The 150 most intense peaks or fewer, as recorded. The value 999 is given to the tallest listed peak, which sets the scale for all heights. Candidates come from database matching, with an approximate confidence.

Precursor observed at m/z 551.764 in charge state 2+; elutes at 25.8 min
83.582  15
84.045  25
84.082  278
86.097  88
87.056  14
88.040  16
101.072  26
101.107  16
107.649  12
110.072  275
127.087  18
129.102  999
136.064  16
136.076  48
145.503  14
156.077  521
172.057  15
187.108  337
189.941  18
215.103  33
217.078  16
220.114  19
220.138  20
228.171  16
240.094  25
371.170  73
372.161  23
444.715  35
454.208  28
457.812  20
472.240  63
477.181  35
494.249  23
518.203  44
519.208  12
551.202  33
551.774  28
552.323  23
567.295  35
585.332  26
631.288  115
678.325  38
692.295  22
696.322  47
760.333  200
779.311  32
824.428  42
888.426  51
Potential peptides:
  DVKEIM(+15.99)SQH - 99%
Modifications: oxidation on M6
Cleavages seen: 7 of 8
From protein: Syndetin (VPS50, Q96JG6)
Protein's organism: Homo sapiens
Measured neutral mass: 1101.513 Da
Assigned peaks:
84.045  immonium E-H2O
84.082  immonium K-NH3
86.097  immonium L/I
88.040  a1
101.072  immonium Q
101.107  immonium K
110.072  immonium H
156.077  y1
187.108  a2
215.103  b2
228.171  int VK
371.170  y3
372.161  y6-NH3^2
444.715  y7^2
454.208  y4-CH4SO
472.240  b4
494.249  y8^2
518.203  y4
519.208  y4 13C
585.332  b5
631.288  y5
760.333  y6
824.428  y7-CH4SO
888.426  y7

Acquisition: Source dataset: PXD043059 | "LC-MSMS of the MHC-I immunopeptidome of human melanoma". The sample was obtained from Homo sapiens. Conditions of this sample: extract: MHC class I immunoprecipitated peptides. The peptides were analyzed without enzymatic digestion. Recorded on orbitrap.